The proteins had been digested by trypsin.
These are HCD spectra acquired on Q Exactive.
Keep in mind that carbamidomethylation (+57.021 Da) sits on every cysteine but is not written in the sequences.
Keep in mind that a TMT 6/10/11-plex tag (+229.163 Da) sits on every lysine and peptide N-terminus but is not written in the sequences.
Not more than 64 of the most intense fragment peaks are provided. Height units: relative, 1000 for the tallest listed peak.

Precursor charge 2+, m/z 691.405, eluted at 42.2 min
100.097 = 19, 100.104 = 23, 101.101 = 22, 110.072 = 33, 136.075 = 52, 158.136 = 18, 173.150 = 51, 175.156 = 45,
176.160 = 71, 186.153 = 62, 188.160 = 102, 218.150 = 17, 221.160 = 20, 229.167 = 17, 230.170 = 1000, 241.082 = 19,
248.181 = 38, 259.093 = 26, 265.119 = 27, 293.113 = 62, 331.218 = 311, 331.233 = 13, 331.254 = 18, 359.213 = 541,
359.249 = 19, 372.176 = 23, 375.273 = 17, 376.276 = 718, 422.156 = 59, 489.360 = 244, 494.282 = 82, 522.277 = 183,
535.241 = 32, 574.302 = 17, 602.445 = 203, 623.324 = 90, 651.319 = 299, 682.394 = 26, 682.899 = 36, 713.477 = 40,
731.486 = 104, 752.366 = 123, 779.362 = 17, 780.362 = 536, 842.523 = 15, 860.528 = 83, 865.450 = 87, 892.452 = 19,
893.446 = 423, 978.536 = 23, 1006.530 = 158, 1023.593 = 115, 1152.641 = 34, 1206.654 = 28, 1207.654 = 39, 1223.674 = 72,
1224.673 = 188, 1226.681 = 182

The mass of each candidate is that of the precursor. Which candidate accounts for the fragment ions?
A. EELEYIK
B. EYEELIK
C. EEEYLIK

Best fit: B
Looking at matched b and y ions, we get 6 for A, 12 for B and 8 for C.

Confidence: 99%
Peak annotations: 136.075 imm Y | 230.170 whole tag | 241.082 internal EE-H2O | 259.093 internal EE | 265.119 internal YE-CO | 293.113 internal YE | 331.218 a1 | 359.213 b1 | 359.249 y1-NH3 | 372.176 internal EEL | 376.276 y1 | 422.156 internal YEE | 489.360 y2 | 494.282 a2 | 522.277 b2 | 535.241 internal YEEL | 602.445 y3 | 623.324 a3 | 651.319 b3 | 682.394 parent-H2O++ | 682.899 parent-H2O++ 13C | 713.477 y4-H2O | 731.486 y4 | 752.366 a4 | 780.362 b4 | 842.523 y5-H2O | 860.528 y5 | 865.450 a5 | 893.446 b5 | 978.536 a6 | 1006.530 b6 | 1023.593 y6